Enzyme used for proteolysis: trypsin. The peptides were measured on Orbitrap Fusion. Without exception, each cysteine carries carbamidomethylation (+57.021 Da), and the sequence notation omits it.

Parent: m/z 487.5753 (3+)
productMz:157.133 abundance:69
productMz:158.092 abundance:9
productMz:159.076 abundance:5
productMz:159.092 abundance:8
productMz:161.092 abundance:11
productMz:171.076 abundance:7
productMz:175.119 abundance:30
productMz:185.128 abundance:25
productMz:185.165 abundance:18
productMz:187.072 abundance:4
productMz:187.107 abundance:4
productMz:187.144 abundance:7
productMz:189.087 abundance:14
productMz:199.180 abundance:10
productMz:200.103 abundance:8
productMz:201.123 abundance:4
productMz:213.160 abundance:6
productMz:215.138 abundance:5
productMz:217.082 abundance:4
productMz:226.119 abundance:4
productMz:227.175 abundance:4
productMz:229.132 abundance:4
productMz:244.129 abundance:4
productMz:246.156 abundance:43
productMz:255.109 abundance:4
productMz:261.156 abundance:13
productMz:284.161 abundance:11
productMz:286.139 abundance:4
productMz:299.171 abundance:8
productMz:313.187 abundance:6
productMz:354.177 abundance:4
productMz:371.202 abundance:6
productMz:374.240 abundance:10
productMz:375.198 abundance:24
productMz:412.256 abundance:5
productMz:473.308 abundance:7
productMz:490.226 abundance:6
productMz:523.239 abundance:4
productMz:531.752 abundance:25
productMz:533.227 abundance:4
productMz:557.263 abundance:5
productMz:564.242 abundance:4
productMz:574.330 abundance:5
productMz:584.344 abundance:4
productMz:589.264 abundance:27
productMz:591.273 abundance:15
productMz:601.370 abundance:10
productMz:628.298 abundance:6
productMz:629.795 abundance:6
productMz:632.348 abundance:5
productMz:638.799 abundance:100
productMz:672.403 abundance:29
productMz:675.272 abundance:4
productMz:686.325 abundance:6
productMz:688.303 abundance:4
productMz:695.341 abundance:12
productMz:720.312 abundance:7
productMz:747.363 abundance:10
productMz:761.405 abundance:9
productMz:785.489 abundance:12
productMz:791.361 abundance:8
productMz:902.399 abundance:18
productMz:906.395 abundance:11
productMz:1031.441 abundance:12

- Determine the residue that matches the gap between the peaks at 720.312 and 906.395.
  The gap is 186.083, which matches tryptophan (W), residue mass 186.079.

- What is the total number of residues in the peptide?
  The peptide has 12 residues.

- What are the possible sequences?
  * ALVDRWETDEAR | 99%

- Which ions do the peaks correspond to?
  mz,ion
175.119,y1
246.156,y2
375.198,y3
490.226,y4
591.273,y5
720.312,y6
906.395,y7
531.752,y8++
589.264,y9++
638.799,y10++
695.341,y11++
185.128,b2
371.202,b6++
158.092,y1-NH3
229.132,y2-NH3
523.239,y8-NH3++
629.795,y10-H2O++
157.133,a2
185.165,int(LV-CO)
213.160,int(LV)
217.082,int(TD)
159.092,immonium W
Another precursor seems to contribute: STIAQVLNK [z=2] - b2 189.087, y2 261.156, y3 374.240, y4 473.308, y5 601.370, y6 672.403, y7 785.489